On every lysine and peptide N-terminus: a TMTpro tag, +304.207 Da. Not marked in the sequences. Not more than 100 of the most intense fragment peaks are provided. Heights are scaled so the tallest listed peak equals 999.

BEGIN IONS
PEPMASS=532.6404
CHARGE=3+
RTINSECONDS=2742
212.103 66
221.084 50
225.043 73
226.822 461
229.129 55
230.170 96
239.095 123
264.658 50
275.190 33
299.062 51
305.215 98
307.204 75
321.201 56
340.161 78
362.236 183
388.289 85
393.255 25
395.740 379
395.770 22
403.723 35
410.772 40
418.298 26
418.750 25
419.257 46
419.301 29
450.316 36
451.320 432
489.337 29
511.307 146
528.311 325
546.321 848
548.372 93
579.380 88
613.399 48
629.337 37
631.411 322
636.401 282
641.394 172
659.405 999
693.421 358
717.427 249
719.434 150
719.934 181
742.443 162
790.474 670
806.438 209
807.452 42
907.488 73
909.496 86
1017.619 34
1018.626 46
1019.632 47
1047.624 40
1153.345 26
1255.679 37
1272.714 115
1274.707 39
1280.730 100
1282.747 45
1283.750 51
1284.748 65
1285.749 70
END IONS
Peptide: GPSIM(ox)PGGQK
Probability correct: 99%
Other possibilities: none close
Precursor mass error: -0.3 ppm
Cleavages seen: 8 of 9
Observed mass: 1594.899 Da
Order not shown by the fragments: P2-S3
Ions assigned:
- 659.405: b4
- 546.321: b3
- 790.474: y5
- 451.320: y1
- 395.740: y5²⁺
- 693.421: y4
- 528.311: b3-H2O
- 631.411: a4
- 636.401: y3
- 806.438: b5
- 362.236: b1
- 641.394: b4-H2O
- 742.443: b5-CH4SO
- 511.307: p-CH4SO³⁺
- 305.215: tag ion
- 579.380: y2
- 340.161: internal PGGQ
- 212.103: internal PGG

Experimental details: The enzyme used for digestion was trypsin. Analysis was carried out on Orbitrap Fusion Lumos.